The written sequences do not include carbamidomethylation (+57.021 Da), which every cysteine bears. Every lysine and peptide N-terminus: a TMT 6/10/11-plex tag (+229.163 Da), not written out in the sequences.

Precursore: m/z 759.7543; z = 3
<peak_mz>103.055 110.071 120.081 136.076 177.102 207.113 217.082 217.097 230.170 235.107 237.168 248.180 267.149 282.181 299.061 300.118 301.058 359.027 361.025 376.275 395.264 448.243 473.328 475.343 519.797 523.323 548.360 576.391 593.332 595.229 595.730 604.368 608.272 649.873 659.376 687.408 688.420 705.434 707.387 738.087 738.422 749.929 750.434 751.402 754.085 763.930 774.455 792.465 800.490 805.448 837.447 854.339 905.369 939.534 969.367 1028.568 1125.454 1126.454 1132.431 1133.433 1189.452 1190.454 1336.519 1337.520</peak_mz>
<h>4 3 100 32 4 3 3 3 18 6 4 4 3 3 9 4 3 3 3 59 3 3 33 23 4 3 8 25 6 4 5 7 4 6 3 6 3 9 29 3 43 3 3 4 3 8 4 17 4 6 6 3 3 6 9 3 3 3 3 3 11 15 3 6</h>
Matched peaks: {"y1 +K": 376.275, "y2 +P": 473.328, "y2++": 237.168, "y3 +M": 604.368, "y4 +M[+15.9949]": 751.402, "b7++": 519.797, "b8++ +F": 593.332, "b9++ +L": 649.873, "b10++ +D": 707.387, "b11++ +I": 763.930, "b12++ +M[+15.9949]": 837.447, "y4-CH4SO": 687.408, "y5-CH4SO": 800.490, "p-CH4SO+++": 738.422, "p-NH3+++": 754.085, "imm F": 120.081, "intact tag": 230.170}
Best match: QERPQAVFLDIM[+15.9949]MPK
Confidence: 99%
Mods: oxidation on M12; Calculated mass: 2276.2427 Da; Precursor error: -0.7 ppm; Intensity explained: 54%; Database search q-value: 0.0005; Protein: Response regulator (DQK91_09190, A0A6P1ZGV3); Residues: 48-62; Protein's organism: Oceanidesulfovibrio marinus; Measured neutral mass: 2276.241 Da; Residues the ladder does not order: Q1-V7
Probable co-eluting peptide: AM[+15.9949]CMDDYGFFSETVK, charge 3, m/z 759.02; its peaks: b2 448.243, y2 475.343, y3 576.391, b3 608.272, y4 705.434, y5 792.465, b5 854.339, y6 939.534, b6 969.367, b7 1132.431, b8 1189.452, b9 1336.519

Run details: The sample was obtained from Oceanidesulfovibrio marinus. Sample conditions: run type: fraction series; strain: CS1; material: cells. The digestion used trypsin. Spectra from Q Exactive Plus, fragmentation method HCD.